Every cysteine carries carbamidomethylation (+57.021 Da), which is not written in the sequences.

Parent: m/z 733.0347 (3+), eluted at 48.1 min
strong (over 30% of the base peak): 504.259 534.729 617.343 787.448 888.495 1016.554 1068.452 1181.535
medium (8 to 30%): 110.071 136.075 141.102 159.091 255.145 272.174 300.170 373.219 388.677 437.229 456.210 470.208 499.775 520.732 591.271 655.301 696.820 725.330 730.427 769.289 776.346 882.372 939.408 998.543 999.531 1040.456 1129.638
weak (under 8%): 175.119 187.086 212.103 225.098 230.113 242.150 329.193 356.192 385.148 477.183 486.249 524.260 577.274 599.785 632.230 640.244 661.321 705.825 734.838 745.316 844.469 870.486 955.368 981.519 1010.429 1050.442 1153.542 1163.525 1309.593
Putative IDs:
1. LWHSHDYEIQTGLLMTPR [firm]
Monoisotopic mass: 2196.0786 Da
Error: +1.7 ppm
Intensity explained: 87%
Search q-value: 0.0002
Measured neutral mass: 2196.082 Da
Order not fixed by the main ion series: L1-W2
Identified fragments:
H immonium 110.071
Y immonium 136.075
W immonium 159.091
y1 175.119
int QT-H2O 212.103
int HS 225.098
int QT 230.113
int IQ 242.150
y2-NH3 255.145
y2 272.174
b2 300.170
y3-NH3 356.192
y3 373.219
b6²⁺ 388.677
b3 437.229
b7²⁺ 470.208
int HSHD 477.183
y4-H2O 486.249
y9-H2O²⁺ 499.775
y4 504.259
b4 524.260
b8²⁺ 534.729
b9²⁺ 591.271
y5 617.343
b10²⁺ 655.301
b5 661.321
b11-H2O²⁺ 696.820
b11²⁺ 705.825
b12-H2O²⁺ 725.330
y6 730.427
b6 776.346
y7 787.448
y8-H2O 870.486
y8 888.495
b7 939.408
y9-H2O 998.543
y9-NH3 999.531
y9 1016.554
a8 1040.456
b8-H2O 1050.442
b8 1068.452
y10 1129.638
a9 1153.542
b9-H2O 1163.525
b9 1181.535
b10 1309.593

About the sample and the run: Sample details: organism: Brassica napus; material: rapeseed protein isolate; extract: alkaline extraction, acid precipitation, soluble at pH 7.2, ultrafiltration 3 kDa. Protease used: trypsin. Tandem mass spectra were obtained on Orbitrap Exploris 480 by means of HCD fragmentation.